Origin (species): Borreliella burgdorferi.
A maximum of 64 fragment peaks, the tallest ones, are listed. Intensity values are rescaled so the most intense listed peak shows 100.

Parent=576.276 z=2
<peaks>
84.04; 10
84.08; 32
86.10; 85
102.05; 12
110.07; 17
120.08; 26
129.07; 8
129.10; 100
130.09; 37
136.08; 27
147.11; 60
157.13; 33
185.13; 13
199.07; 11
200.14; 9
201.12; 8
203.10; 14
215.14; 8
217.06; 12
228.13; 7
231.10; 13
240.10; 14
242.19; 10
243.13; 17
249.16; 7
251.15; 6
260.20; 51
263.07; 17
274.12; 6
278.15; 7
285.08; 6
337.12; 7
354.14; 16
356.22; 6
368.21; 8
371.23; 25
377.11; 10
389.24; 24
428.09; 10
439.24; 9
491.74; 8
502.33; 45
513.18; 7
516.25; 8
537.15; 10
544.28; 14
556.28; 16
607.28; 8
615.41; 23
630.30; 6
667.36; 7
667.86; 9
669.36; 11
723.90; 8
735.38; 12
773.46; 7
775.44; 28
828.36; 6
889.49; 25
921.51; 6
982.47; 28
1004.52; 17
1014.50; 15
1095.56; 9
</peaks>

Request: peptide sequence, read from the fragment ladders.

Precursor m/z = 576.276, charge = 2+, neutral mass = 1150.537 Da.

Here is the y series, read from the C-terminus and starting from water plus a proton (19.018):
y1 147.11: +128.09 = K
y2 260.20: +113.09 = L/I
y3 389.24: +129.04 = E
y4 502.33: +113.09 = L/I
y5 615.41: +113.08 = L/I
y6 775.44: +160.03 = C(+57.02)
y7 889.49: +114.05 = N
y8 1004.52: +115.03 = D
Spacing between the final y ion and MH+: 147.02 = M(+15.99)

With a proton (1.007) as the starting point, the b ladder from the N-terminus reads:
b2 263.07: +262.06 = a gap that fits D + M(+15.99), or M + M (order open)
b3 377.11: +114.04 = N
b4 537.15: +160.04 = C(+57.02)

Matched peptide: M(ox)DNC(cam)ILEIK. Calculated mass: 1150.536 Da. The ladders do not distinguish L from I.

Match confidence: 0.99
Marked peaks: y1 +K = 147.11, y2 +I = 260.20, y3 +E = 389.24, y4 +L = 502.33, y5 +I = 615.41, y6 +C(cam) = 775.44, y7 +N = 889.49, y8 +D = 1004.52, b2 +M(ox)D = 263.07, b3 +N = 377.11, b4 +C(cam) = 537.15, y1-H2O = 129.10, y1-NH3 = 130.09, y2-H2O = 242.19, y3-H2O = 371.23, b2-CH4SO = 199.07, b7-CH4SO = 828.36, p-CH4SO(2+) = 544.28, internal LE-CO = 215.14, internal LE = 243.13, internal C(cam)I = 274.12, internal ILE = 356.22, internal C(cam)ILE = 516.25, imm(E-H2O) = 84.04, imm(K-NH3) = 84.08, imm(L/I) = 86.10, imm(E) = 102.05